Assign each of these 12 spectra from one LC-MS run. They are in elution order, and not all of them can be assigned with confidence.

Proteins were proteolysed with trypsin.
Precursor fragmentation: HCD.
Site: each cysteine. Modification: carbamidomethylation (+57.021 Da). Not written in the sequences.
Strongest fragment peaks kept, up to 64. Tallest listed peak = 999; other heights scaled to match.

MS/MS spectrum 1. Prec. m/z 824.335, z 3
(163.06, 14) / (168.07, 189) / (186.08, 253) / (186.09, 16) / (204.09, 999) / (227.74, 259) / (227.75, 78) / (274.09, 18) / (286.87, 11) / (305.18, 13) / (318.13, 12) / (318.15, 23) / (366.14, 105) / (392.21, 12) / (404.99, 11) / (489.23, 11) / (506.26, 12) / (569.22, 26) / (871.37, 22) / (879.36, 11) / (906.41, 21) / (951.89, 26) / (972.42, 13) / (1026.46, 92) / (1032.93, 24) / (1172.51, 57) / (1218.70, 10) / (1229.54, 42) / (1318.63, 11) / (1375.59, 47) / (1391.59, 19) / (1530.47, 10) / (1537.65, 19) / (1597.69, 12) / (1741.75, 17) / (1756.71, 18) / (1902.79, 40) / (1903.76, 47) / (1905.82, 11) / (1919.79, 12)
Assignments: 204.09: oxonium HexNAc; 186.08: oxonium HexNAc-H2O; 168.07: oxonium HexNAc-2H2O; 366.14: oxonium HexHexNAc; 1026.46: Y1; 1172.51: Y1+Fuc; 1375.59: Y2+Fuc; 1229.54: Y2; 318.15: y6^2; 1391.59: Y3; 305.18: y3; 318.13: b3; 506.26: y5; 392.21: y4; 489.23: y5-17
Candidate peptides: {"TSEN[+1647.6132]SSAK": "90%"}
Modified residues: an N-glycan of composition HexNAc5Hex3Fuc1 on N4; Neutral mass: 2469.983 Da; Residues the ladder does not order: T1-S2, S6-K8

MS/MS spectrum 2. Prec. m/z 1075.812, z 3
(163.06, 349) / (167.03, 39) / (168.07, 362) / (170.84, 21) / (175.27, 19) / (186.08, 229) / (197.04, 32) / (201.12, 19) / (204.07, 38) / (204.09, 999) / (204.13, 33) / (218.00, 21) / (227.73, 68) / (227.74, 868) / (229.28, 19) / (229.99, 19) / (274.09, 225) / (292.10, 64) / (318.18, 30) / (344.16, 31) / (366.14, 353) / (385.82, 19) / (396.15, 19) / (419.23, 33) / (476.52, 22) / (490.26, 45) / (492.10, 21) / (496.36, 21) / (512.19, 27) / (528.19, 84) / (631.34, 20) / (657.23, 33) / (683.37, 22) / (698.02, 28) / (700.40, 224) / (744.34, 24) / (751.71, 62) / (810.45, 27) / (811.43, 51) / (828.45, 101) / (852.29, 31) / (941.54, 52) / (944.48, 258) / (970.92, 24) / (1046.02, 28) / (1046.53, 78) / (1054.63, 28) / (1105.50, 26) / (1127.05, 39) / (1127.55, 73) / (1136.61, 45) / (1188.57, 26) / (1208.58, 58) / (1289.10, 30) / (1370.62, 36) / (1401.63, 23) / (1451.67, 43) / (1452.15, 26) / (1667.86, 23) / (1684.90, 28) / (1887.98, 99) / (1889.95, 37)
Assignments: 204.09: oxonium HexNAc; 168.07: oxonium HexNAc-2H2O; 366.14: oxonium HexHexNAc; 944.48: Y1^2; 186.08: oxonium HexNAc-H2O; 700.40: y7; 828.45: y8; 528.19: oxonium Hex2HexNAc; 1127.55: Y3^2 isotope; 751.71: Y3^3; 941.54: y9; 811.43: y8-17; 490.26: y5; 1127.05: Y3^2; 419.23: y4; 204.13: y2; 344.16: b3; 1289.10: Y5^2; 318.18: y3; 1054.63: y10; 1046.02: Y2^2; 810.45: y8-18; 744.34: b7; 683.37: y7-17
Candidate peptides: {"TNQSAELIQPIATNGK carrying about 1541 Da of N-glycan of unsettled composition": "90%"}
Neutral mass: 3224.414 Da

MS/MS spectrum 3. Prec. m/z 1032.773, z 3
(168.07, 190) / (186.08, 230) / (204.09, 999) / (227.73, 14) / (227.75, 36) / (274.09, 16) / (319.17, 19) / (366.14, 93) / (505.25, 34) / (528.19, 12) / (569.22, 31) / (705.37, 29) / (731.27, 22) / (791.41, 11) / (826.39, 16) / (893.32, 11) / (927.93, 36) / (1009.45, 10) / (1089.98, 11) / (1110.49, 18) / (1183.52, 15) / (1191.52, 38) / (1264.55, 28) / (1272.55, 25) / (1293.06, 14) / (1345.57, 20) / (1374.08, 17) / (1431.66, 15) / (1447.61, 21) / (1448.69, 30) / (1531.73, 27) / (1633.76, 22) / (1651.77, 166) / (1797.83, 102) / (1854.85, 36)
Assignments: 204.09: oxonium HexNAc; 186.08: oxonium HexNAc-H2O; 168.07: oxonium HexNAc-2H2O; 1651.77: Y1; 1797.83: Y1+Fuc; 366.14: oxonium HexHexNAc; 1854.85: Y2; 927.93: Y2^2; 505.25: y4; 1448.69: Y0; 705.37: y6; 319.17: y3; 826.39: Y1^2; 528.19: oxonium Hex2HexNAc; 1089.98: Y4^2
Candidate peptides: {"ETWNN[+1647.6132]VTVWGSR": "90%"}
Modified residues: an N-glycan of composition HexNAc5Hex3Fuc1 on N5; Neutral mass: 3095.297 Da; Residues the ladder does not order: E1-V6, T7-V8, G10-R12

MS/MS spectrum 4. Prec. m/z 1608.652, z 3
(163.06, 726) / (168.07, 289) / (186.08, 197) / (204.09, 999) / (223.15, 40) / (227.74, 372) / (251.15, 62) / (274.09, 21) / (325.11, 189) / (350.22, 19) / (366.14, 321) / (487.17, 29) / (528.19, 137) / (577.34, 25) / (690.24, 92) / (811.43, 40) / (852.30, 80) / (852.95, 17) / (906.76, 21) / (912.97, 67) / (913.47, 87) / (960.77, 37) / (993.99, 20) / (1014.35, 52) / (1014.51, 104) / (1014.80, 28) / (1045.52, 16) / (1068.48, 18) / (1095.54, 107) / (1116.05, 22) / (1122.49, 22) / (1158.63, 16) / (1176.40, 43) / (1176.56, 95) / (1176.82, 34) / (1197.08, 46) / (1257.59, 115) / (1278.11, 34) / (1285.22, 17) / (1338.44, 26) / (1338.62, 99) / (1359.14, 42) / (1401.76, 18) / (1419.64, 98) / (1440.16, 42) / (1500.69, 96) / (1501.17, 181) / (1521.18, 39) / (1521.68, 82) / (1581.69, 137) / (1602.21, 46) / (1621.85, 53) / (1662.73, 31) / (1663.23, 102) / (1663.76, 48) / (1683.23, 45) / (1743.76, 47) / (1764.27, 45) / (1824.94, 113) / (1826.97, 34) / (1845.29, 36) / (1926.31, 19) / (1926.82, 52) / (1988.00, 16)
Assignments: 204.09: oxonium HexNAc; 366.14: oxonium HexHexNAc; 168.07: oxonium HexNAc-2H2O; 186.08: oxonium HexNAc-H2O; 528.19: oxonium Hex2HexNAc; 1824.94: Y2; 913.47: Y2^2 isotope; 912.97: Y2^2; 251.15: b2; 1621.85: Y1; 811.43: Y1^2; 223.15: a2; 577.34: b5; 274.09: oxonium NeuAc-H2O; 993.99: Y3^2; 350.22: b3; 1158.63: b10
Candidate peptides: {"HLVNISLYAFNK with an N-glycan of about 3405 Da, composition not settled": "90%"}
Neutral mass: 4822.934 Da

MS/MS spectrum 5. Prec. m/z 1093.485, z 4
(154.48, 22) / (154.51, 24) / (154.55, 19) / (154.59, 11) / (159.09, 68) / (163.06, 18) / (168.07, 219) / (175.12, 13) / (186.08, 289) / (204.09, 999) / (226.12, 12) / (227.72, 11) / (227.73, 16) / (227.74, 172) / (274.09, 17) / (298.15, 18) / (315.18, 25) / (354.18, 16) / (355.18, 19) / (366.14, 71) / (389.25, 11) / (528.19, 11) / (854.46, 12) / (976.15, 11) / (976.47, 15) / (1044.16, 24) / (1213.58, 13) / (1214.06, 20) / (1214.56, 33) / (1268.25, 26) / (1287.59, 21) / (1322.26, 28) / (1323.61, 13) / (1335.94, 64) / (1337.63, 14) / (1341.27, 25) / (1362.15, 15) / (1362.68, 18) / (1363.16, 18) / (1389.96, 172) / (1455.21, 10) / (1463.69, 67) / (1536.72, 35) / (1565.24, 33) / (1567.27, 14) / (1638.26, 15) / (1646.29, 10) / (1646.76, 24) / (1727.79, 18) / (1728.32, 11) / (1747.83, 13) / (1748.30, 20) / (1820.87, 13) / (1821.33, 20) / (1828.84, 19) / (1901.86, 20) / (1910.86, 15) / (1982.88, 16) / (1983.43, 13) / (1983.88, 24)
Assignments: -
Candidate peptides: unidentified
Neutral mass: 4369.911 Da

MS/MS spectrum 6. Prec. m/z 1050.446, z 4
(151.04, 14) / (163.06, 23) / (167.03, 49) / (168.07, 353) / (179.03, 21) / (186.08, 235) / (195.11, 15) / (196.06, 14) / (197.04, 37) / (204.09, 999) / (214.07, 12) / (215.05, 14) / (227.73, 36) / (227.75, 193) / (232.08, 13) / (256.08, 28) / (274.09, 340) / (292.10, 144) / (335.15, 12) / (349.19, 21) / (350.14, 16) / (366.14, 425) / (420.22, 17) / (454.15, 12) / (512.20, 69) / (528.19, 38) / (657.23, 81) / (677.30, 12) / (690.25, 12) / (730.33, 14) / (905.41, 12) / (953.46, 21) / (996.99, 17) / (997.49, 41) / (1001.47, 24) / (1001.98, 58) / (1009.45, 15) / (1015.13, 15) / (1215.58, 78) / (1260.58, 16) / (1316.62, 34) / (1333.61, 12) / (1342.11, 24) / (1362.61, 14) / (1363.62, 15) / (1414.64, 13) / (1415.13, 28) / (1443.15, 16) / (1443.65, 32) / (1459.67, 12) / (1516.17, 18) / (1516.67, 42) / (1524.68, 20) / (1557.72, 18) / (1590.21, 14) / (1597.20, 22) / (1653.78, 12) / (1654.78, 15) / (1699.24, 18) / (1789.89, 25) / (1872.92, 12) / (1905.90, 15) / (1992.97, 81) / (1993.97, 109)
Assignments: 204.09: oxonium HexNAc; 366.14: oxonium HexHexNAc; 168.07: oxonium HexNAc-2H2O; 274.09: oxonium NeuAc-H2O; 186.08: oxonium HexNAc-H2O; 292.10: oxonium NeuAc; 1993.97: Y1 isotope; 657.23: oxonium HexHexNAcNeuAc; 1992.97: Y1; 1215.58: y10; 512.20: oxonium HexHexNAcFuc; 997.49: b9-17; 528.19: oxonium Hex2HexNAc; 1316.62: y11; 1789.89: Y0; 996.99: Y1^2; 1260.58: Y4^2; 905.41: y7; 335.15: y2; 677.30: y5
Candidate peptides: {"FLNVTPNVEVNVECR with an N-glycan of about 2409 Da, composition not settled": "90%"}
Neutral mass: 4197.755 Da

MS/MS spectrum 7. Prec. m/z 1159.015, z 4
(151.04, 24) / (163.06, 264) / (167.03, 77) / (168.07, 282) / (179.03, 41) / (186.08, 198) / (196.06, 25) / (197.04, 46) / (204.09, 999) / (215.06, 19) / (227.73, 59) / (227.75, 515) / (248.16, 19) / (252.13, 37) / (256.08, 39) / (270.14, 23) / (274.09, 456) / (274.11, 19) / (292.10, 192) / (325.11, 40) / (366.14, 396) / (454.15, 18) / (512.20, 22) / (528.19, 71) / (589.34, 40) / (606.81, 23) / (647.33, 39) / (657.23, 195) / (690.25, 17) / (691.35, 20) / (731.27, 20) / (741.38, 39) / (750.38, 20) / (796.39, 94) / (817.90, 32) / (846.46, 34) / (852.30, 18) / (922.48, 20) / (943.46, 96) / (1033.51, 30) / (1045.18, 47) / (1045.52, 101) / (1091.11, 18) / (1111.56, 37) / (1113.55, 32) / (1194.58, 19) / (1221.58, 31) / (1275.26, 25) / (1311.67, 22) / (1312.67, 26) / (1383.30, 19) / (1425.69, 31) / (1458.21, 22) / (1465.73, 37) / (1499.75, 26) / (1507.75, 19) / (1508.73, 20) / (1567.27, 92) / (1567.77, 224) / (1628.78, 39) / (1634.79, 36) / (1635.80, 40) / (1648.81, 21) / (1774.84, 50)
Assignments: 204.09: oxonium HexNAc; 366.14: oxonium HexHexNAc; 168.07: oxonium HexNAc-2H2O; 1567.77: Y1^2 isotope; 186.08: oxonium HexNAc-H2O; 1045.52: Y1^3 isotope; 943.46: b8; 796.39: b7; 1567.27: Y1^2; 528.19: oxonium Hex2HexNAc; 1045.18: Y1^3; 741.38: b14-18^2; 647.33: b12-18^2; 252.13: int PAT-18; 1111.56: b10; 1465.73: Y0^2; 1312.67: b12 isotope; 1499.75: b14; 606.81: b11^2; 270.14: int PAT; 1311.67: b12; 691.35: b13-17^2; 750.38: b14^2; 1194.58: b11-18; 248.16: y2
Candidate peptides: {"RLPENADFPATVSTPFVDSDQPANITK carrying about 1703 Da of N-glycan of unsettled composition": "90%"}
Neutral mass: 4632.031 Da

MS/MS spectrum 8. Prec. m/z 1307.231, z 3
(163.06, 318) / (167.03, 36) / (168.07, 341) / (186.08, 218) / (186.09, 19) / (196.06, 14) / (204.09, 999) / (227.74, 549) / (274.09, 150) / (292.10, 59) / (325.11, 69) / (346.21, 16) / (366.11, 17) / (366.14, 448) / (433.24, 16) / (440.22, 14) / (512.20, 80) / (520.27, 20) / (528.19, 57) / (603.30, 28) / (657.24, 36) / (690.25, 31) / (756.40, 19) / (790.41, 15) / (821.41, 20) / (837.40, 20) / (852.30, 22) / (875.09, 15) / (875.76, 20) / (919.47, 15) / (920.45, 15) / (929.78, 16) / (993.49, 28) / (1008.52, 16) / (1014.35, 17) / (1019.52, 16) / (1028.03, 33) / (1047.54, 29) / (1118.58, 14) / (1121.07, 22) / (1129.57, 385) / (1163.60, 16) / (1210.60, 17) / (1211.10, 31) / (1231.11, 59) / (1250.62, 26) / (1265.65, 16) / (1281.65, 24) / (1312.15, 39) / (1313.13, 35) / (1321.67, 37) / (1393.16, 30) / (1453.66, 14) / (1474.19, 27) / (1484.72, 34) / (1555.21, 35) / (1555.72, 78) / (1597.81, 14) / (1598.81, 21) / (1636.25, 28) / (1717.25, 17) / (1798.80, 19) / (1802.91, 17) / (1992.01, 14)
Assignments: 204.09: oxonium HexNAc; 366.14: oxonium HexHexNAc; 1129.57: Y1^2; 168.07: oxonium HexNAc-2H2O; 186.08: oxonium HexNAc-H2O; 1231.11: Y2^2; 528.19: oxonium Hex2HexNAc; 1312.15: Y3^2; 1028.03: Y0^2; 1393.16: Y4^2; 1047.54: y11; 1474.19: Y5^2; 1281.65: y13; 1598.81: y16; 520.27: y5; 756.40: b8-18; 186.09: b2; 346.21: y3; 1265.65: b13; 1008.52: b10; 433.24: y4; 875.09: Y3^3; 790.41: y8; 919.47: b9-18; 920.45: b9-17; 440.22: b5-17; 1118.58: y12
Candidate peptides: {"GQTGLGFLYASGLGVNSSQAK with an N-glycan of about 1865 Da, composition not settled": "90%"}
Neutral mass: 3918.671 Da

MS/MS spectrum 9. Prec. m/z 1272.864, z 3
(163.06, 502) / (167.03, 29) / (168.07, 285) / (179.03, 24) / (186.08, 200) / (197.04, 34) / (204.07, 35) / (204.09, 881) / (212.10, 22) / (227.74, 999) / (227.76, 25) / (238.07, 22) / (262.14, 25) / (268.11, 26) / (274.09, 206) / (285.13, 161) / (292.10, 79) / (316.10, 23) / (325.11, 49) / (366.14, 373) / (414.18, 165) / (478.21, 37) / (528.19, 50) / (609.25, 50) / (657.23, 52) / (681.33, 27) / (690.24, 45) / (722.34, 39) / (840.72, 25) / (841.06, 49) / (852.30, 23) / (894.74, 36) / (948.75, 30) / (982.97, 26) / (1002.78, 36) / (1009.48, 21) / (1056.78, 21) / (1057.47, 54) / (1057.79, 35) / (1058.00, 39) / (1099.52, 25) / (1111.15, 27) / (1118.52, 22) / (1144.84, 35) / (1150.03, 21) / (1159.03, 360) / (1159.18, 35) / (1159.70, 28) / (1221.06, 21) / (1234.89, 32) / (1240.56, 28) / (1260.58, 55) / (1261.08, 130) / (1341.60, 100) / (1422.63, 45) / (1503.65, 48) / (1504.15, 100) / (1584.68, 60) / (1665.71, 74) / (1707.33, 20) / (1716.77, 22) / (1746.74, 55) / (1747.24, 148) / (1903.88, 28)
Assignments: 204.09: oxonium HexNAc; 366.14: oxonium HexHexNAc; 1159.03: Y1^2; 168.07: oxonium HexNAc-2H2O; 186.08: oxonium HexNAc-H2O; 414.18: b3; 285.13: b2; 1261.08: Y2^2 isotope; 1504.15: Y5^2 isotope; 1341.60: Y3^2; 1260.58: Y2^2; 528.19: oxonium Hex2HexNAc; 609.25: y5; 841.06: Y2^3 isotope; 1503.65: Y5^2; 1422.63: Y4^2; 722.34: y6; 478.21: y4; 1002.78: Y5^3; 894.74: Y3^3; 948.75: Y4^3; 681.33: b6; 262.14: y2; 840.72: Y2^3; 1009.48: y9
Candidate peptides: {"FHEPGIFNYSSLLMSEDK with an N-glycan of about 1703 Da, composition not settled": "90%"}
Neutral mass: 3815.570 Da

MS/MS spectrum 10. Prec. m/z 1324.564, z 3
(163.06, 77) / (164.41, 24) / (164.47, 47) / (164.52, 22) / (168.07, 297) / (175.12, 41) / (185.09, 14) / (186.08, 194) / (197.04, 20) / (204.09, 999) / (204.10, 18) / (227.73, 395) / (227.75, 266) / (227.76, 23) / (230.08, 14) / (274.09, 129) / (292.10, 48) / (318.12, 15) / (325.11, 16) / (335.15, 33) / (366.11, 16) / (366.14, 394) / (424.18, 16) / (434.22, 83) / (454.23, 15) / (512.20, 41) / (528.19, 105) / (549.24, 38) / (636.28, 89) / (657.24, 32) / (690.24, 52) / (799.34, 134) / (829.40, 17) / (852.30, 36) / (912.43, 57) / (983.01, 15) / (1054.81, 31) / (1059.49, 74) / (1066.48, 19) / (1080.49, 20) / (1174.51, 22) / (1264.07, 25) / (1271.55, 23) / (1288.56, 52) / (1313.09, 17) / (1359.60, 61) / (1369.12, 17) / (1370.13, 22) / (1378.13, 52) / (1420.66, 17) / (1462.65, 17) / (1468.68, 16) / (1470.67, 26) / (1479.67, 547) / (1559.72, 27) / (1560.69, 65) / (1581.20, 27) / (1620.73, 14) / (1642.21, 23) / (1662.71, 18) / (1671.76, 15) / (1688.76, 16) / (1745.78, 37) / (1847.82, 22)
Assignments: 204.09: oxonium HexNAc; 1479.67: Y1^2; 366.14: oxonium HexHexNAc; 168.07: oxonium HexNAc-2H2O; 186.08: oxonium HexNAc-H2O; 799.34: y6; 528.19: oxonium Hex2HexNAc; 636.28: y5; 434.22: y3; 1059.49: y8; 1359.60: y11; 912.43: y7; 1288.56: y10; 1378.13: Y0^2; 175.12: y1; 549.24: y4; 1745.78: y15; 335.15: y2; 1581.20: Y2^2; 1559.72: y13; 1174.51: y9; 1688.76: y14; 318.12: y2-17; 454.23: b4; 230.08: int ND
Candidate peptides: {"LPNETAGPETGESLANDFLYSDVCR with an N-glycan of about 1216 Da, composition not settled": "90%"}
Neutral mass: 3970.670 Da

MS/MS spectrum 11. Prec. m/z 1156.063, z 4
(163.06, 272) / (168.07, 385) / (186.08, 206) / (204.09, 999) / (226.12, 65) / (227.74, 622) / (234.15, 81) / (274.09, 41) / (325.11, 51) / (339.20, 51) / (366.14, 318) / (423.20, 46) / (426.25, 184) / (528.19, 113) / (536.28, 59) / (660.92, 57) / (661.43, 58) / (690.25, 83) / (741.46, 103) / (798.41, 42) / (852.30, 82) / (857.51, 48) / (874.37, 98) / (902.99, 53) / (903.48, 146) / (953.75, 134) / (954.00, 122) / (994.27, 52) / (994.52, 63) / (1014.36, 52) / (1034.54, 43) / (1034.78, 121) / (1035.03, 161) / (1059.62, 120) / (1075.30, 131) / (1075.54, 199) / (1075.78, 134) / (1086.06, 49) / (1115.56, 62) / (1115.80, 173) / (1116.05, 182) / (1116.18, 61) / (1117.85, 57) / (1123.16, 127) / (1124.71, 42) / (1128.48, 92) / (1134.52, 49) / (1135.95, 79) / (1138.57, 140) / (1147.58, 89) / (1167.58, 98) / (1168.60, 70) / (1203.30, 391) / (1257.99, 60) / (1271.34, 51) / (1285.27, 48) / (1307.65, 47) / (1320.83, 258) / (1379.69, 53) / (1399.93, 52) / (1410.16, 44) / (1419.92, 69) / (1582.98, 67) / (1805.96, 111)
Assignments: 204.09: oxonium HexNAc; 1203.30: Y1^3; 168.07: oxonium HexNAc-2H2O; 366.14: oxonium HexHexNAc; 1320.83: y13; 186.08: oxonium HexNAc-H2O; 1035.03: Y4^4 2nd isotope; 1034.78: Y4^4 isotope; 1059.62: y20^2; 528.19: oxonium Hex2HexNAc; 741.46: y7; 1419.92: y14; 1582.98: y15; 1116.18: y21^2; 536.28: int PSTHI; 661.43: y13^2 isotope; 660.92: y13^2; 339.20: int PQI; 1285.27: y24^2; 423.20: int PSTH; 1034.54: Y4^4; 1124.71: y11
Candidate peptides: {"VNMSEDCPQILPSTHIYVPVGVVKPITLAAR plus an N-glycan near 1216 Da; its composition is open": "90%"}
Neutral mass: 4620.223 Da

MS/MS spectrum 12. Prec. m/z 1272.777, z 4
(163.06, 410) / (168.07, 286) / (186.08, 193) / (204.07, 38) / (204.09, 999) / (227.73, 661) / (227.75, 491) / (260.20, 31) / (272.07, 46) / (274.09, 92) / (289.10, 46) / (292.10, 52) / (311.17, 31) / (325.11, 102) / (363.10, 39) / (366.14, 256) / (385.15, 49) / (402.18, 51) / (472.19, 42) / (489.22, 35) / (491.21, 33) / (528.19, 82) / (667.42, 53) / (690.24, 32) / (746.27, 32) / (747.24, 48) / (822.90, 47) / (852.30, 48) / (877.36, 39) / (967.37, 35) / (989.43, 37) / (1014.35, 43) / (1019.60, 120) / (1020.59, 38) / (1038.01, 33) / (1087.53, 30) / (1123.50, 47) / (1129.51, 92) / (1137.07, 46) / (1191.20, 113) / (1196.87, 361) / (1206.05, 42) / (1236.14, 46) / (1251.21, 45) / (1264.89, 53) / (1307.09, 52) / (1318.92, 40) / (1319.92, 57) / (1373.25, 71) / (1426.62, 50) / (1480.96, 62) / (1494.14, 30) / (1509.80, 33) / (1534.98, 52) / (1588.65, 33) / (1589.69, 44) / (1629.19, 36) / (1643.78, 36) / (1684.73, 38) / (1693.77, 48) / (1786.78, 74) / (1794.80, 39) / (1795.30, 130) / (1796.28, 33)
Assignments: 204.09: oxonium HexNAc; 1196.87: Y1^3; 168.07: oxonium HexNAc-2H2O; 366.14: oxonium HexHexNAc; 186.08: oxonium HexNAc-H2O; 1795.30: Y1^2 isotope; 528.19: oxonium Hex2HexNAc; 667.42: y5; 402.18: b3; 1426.62: Y5^3; 385.15: b3-17; 747.24: b6-17; 289.10: b2; 272.07: b2-17; 472.19: b4-17; 363.10: int SCD; 1794.80: Y1^2; 877.36: b7; 1629.19: y27^2; 1643.78: y14; 489.22: b4; 746.27: b6-18; 260.20: y2
Candidate peptides: {"QCLSCDLVENCTYVSASFSHNMDFFLLK, glycosylated (about 1703 Da of glycan, composition uncertain)": "90%"}
Neutral mass: 5087.079 Da